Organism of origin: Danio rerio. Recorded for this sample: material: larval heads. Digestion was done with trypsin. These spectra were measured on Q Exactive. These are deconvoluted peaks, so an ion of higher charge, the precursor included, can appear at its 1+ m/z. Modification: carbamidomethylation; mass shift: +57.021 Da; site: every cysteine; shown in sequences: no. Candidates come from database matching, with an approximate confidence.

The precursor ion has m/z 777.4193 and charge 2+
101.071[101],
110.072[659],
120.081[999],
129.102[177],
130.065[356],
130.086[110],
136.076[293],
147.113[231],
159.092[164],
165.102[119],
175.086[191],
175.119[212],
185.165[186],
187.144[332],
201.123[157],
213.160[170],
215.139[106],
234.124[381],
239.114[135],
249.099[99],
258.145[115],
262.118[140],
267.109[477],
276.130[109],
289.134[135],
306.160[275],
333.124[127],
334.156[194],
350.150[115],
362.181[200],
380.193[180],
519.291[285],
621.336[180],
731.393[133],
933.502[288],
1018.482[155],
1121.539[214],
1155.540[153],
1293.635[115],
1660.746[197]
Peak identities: Imm-Q 101.071; Imm-H 110.072; Imm-F 120.081; y1-H2O 129.102; y1-NH3 130.086; y1 147.113; internal-VL-CO 185.165; internal-VL 213.160; a2 239.114; b2-H2O 249.099; y2-H2O 258.145; b2 267.109; b3-H2O 362.181; b3 380.193; b5 621.336; y8 933.502
Peptide call: HELLQPFSVLNEK [0.90]
Modifications: none; Formula: C71H112N18O21; Intensity explained: 48%; Bonds covered: 4 of 12; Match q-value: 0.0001; Source protein: Novel protein similar to human proliferation-associated 2G4 protein (PA2G4) (pa2g4a, Q8AW82); Taxon: Danio rerio; Precursor neutral mass: 1552.824 Da